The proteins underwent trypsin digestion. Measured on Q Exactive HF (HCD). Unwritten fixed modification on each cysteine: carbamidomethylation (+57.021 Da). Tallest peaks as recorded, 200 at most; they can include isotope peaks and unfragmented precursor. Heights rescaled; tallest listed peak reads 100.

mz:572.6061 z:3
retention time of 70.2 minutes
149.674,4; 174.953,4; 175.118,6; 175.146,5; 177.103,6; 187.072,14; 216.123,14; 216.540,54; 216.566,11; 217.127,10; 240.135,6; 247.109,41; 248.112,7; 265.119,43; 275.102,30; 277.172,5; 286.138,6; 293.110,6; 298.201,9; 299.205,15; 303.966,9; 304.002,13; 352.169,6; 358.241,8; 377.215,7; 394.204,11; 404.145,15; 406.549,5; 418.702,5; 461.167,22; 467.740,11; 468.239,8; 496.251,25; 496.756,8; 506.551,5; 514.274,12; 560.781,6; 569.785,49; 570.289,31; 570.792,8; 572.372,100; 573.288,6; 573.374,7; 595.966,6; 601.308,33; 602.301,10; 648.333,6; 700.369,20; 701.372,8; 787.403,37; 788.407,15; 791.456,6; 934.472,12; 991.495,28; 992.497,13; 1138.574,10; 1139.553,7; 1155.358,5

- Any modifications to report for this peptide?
  None.

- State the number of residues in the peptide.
  15 residues in total.

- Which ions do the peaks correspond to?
  * 175.118 = y1 +R
* 377.215 = y3 +TT
* 514.274 = y4 +H
* 601.308 = y5 +S
* 700.369 = y6 +V
* 787.403 = y7 +S
* 394.204 = y7^2+
* 934.472 = y8 +F
* 467.740 = y8^2+
* 991.495 = y9 +G
* 496.251 = y9^2+
* 1138.574 = y10 +F
* 569.785 = y10^2+
* 293.110 = b2 +EY
* 560.781 = y10-18^2+
* 275.102 = b2-18
* 404.145 = b3-18
* 461.167 = b4-18
* 265.119 = a2
* 187.072 = int. EG
* 286.138 = int. EGV
* 468.239 = y8^2+ isotope
* 496.756 = y9^2+ isotope
* 570.289 = y10^2+ isotope
* 570.792 = y10^2+ 2nd isotope
* 701.372 = y6 isotope
* 788.407 = y7 isotope
* 992.497 = y9 isotope

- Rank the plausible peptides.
  1) EYEGVFGFSVSHTTR | confident

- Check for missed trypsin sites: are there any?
  No, none.

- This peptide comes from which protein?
  Guanylate kinase (guk1b, A0AB32U008), residues 27 to 41.

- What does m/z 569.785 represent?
  The ion y10^2+ gives the peak at m/z 569.785; it corresponds to the last 10 residues (FGFSVSHTTR), charge 2+.